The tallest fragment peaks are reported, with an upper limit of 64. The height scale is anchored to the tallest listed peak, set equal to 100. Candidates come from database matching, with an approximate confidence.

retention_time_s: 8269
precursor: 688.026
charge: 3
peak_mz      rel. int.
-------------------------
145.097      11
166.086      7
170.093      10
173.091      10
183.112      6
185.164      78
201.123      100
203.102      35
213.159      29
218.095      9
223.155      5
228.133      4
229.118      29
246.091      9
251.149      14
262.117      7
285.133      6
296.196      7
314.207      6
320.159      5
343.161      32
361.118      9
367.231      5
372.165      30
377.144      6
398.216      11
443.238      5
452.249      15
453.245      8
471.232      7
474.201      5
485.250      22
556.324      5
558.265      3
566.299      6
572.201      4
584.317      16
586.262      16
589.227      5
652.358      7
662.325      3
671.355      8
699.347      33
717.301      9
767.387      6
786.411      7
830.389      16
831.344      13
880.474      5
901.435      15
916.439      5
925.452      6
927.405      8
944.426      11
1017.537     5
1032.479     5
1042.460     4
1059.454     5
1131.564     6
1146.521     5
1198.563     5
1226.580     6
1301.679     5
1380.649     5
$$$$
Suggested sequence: VITAFNDGLNHLDSLKGTF
Confidence: 99%
PTMs: none; Molecular formula: C93H144N24O29; Calculated monoisotopic mass: 2061.0531 Da; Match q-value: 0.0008; Observed mass: 2061.056 Da; Termini: one end was not made by the enzyme
Assignments: y1 = 166.09; y4 = 452.25; y6 = 652.36; y7 = 767.39; y8 = 880.47; y9 = 1017.54; y10 = 1131.56; y10^2 = 566.30; y12 = 1301.68; y17^2 = 925.45; b2 = 213.16; b3 = 314.21; y17-H2O^2 = 916.44; b3-H2O = 296.20; b4-H2O = 367.23; a2 = 185.16; int. TAF = 320.16; int. FND = 377.14

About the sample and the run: Digested with trypsin. Tandem mass spectra were obtained on Q Exactive Plus.